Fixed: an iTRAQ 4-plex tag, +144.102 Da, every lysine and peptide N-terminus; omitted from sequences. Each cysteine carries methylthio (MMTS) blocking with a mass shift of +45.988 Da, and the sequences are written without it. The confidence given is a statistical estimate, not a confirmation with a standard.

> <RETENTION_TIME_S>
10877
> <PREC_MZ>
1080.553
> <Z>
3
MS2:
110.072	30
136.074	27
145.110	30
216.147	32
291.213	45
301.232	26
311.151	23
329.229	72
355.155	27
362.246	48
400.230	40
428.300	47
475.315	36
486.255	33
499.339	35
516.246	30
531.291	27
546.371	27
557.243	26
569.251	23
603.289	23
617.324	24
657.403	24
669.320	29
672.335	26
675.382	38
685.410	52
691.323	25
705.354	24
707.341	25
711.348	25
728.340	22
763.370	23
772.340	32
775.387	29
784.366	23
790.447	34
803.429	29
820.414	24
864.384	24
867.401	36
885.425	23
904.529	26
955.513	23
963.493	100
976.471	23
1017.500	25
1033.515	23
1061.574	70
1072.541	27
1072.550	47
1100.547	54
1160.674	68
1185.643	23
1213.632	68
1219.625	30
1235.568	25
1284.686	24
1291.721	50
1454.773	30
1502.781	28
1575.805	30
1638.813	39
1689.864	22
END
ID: AIVAGEYDHLPEQAFYMVGTIDEALAK
Confidence: 0.50
Not ruled out: AIVAGEYDHLPEQAFYMVGTIDEAIAK 0.50
Observed mass: 3238.637 Da
Assignments for the leading candidate:
- H immonium, 110.072
- Y immonium, 136.074
- tag ion, 145.110
- b1, 216.147
- y1, 291.213
- a2, 301.232
- b2, 329.229
- y2, 362.246
- b3, 428.300
- b4, 499.339
- y9^2+, 531.291
- y4, 546.371
- y5-H2O, 657.403
- b6, 685.410
- b13-H2O^2+, 775.387
- y6, 790.447
- b8, 963.493
- y18-H2O^2+, 1061.574
- a9, 1072.550
- b9, 1100.547
- y10, 1160.674
- a10, 1185.643
- b10, 1213.632
- y11, 1291.721
- y12, 1454.773
- b14, 1638.813

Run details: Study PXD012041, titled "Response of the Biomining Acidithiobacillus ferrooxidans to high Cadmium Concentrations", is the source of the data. Sample: Acidithiobacillus ferrooxidans ATCC 53993. Cells washed, sonicated; proteins precipitated, reduced (TCEP), alkylated (MMTS), trypsin-digested, iTRAQ 4-plex labelled (114 control, 115 adapted 100 mM CdSO4, 116 75 mM CdSO4 shock), pooled; nanoLC C18 250 min gradient, TripleTOF 5600 IDA. The sample: strain: ATCC 53993; material: cells; itraq mix: control (114), adapted to 100 mM CdSO4 (115), 60 min shock in 75 mM CdSO4 (116). Digestion of the proteins employed trypsin. The mass spectrometer was TripleTOF 5600.